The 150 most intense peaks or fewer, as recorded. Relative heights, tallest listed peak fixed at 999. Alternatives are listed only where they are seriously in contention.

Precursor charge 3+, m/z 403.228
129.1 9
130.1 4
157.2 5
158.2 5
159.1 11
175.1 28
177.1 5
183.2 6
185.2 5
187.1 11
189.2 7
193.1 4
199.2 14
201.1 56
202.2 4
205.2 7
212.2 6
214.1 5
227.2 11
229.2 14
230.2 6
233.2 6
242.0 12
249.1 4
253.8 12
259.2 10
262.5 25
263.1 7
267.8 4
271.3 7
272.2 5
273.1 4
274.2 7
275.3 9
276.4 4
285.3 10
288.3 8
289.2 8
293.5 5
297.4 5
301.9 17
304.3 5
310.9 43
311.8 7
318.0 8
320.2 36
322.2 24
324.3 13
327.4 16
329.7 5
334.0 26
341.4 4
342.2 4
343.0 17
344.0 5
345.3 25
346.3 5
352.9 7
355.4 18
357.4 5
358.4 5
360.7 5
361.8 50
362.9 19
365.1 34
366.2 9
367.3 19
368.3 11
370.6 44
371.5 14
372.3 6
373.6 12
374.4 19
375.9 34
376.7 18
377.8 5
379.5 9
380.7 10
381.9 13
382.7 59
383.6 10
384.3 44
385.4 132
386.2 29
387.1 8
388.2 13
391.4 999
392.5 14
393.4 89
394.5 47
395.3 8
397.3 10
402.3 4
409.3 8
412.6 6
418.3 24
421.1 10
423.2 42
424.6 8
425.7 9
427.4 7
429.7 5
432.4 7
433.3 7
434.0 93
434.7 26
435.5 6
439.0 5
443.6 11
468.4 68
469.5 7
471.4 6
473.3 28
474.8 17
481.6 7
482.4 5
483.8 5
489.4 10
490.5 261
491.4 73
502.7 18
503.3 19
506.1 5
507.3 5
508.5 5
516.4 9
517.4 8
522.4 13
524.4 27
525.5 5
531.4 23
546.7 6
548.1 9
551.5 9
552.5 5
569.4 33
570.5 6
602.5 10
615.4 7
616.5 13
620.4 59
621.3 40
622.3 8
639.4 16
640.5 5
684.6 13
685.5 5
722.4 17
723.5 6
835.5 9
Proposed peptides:
1. KLLLTDTTM(ox)R | 0.99
Formula: C51H94N14O17S
Monoisotopic mass: 1206.6642 Da
Cleavages seen: 6 of 9
Identified fragments: y(1) (175.1) | y(5)(2+) (320.2) | y(2) (322.2) | b(7)(2+) (393.4) | y(3) (423.2) | b(4) (468.4) | b(4) M+1 (469.5) | y(4) (524.4) | y(4) M+1 (525.5) | b(5) (569.4) | b(5) M+1 (570.5)

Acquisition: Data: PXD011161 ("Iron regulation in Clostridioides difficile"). Species sampled: Clostridioides difficile 050-P50-2011. The proteins had been digested by trypsin. Run on LTQ Orbitrap Elite, fragmented with CID. The fragment scans are low resolution (about ±0.5 m/z).